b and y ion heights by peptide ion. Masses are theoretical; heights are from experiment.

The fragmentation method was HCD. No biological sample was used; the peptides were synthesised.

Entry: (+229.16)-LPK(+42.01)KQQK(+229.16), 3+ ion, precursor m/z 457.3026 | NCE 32
mz[369.757]=390 = b4 2+
mz[376.276]=999 = y1
mz[433.787]=160 = b5 2+
mz[497.816]=120 = b6 2+
mz[504.334]=569 = y2
mz[514.327]=40 = y6 2+
mz[632.393]=559 = y3

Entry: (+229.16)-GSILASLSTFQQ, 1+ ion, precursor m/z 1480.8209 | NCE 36
mz[147.076]=20 = y1
mz[275.135]=30 = y2
mz[287.192]=110 = b1
mz[374.224]=539 = b2
mz[487.308]=799 = b3
mz[600.392]=999 = b4
mz[671.429]=809 = b5
mz[758.461]=739 = b6
mz[871.545]=210 = b7
mz[958.577]=210 = b8
mz[1059.625]=50 = b9
mz[1334.752]=30 = b11

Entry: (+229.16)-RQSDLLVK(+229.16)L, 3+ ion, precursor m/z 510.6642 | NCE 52
mz[132.102]=20 = y1
mz[193.639]=80 = b1 2+
mz[257.669]=30 = b2 2+
mz[301.185]=70 = b3 2+
mz[358.698]=999 = b4 2+
mz[386.271]=270 = b1
mz[415.240]=80 = b5 2+
mz[471.782]=30 = b6 2+
mz[489.360]=230 = y2
mz[514.330]=20 = b2
mz[588.428]=100 = y3
mz[601.362]=50 = b3
mz[701.512]=20 = y4
mz[716.389]=350 = b4
mz[829.473]=60 = b5
mz[942.557]=20 = b6

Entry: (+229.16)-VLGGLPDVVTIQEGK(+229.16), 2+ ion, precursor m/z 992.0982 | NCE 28
mz[329.239]=450 = b1
mz[433.297]=310 = y2
mz[442.323]=290 = b2
mz[499.344]=120 = b3
mz[556.366]=180 = b4
mz[562.340]=120 = y3
mz[657.877]=70 = y10 2+
mz[669.450]=999 = b5
mz[690.398]=270 = y4
mz[803.482]=110 = y5
mz[881.529]=290 = b7
mz[904.530]=250 = y6
mz[980.598]=150 = b8
mz[1003.599]=140 = y7
mz[1079.666]=150 = b9
mz[1102.667]=260 = y8
mz[1180.714]=70 = b10
mz[1293.798]=90 = b11
mz[1314.747]=869 = y10
mz[1541.874]=130 = y13
mz[1550.899]=70 = b13
mz[1654.958]=110 = y14

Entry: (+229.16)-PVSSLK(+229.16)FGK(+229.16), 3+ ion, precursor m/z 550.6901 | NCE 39
mz[327.223]=40 = b1
mz[376.276]=320 = y1
mz[426.291]=390 = b2
mz[433.297]=609 = y2
mz[469.315]=320 = y4 2+
mz[513.323]=190 = b3
mz[525.857]=220 = y5 2+
mz[535.852]=509 = b6 2+
mz[569.373]=420 = y6 2+
mz[580.366]=799 = y3
mz[600.355]=260 = b4
mz[609.387]=140 = b7 2+
mz[612.889]=999 = y7 2+
mz[637.897]=70 = b8 2+
mz[662.424]=260 = y8 2+
mz[713.440]=170 = b5
mz[1050.708]=60 = y5
mz[1224.772]=80 = y7

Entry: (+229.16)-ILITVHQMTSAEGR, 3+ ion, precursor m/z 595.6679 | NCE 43
mz[175.119]=240 = y1
mz[232.140]=500 = y2
mz[343.254]=619 = b1
mz[361.183]=60 = y3
mz[432.220]=110 = y4
mz[453.802]=40 = b6 2+
mz[456.338]=959 = b2
mz[517.832]=80 = b7 2+
mz[519.252]=200 = y5
mz[569.422]=759 = b3
mz[620.300]=380 = y6
mz[670.470]=999 = b4
mz[751.340]=490 = y7
mz[769.539]=340 = b5
mz[879.399]=350 = y8
mz[1016.458]=120 = y9
mz[1115.526]=40 = y10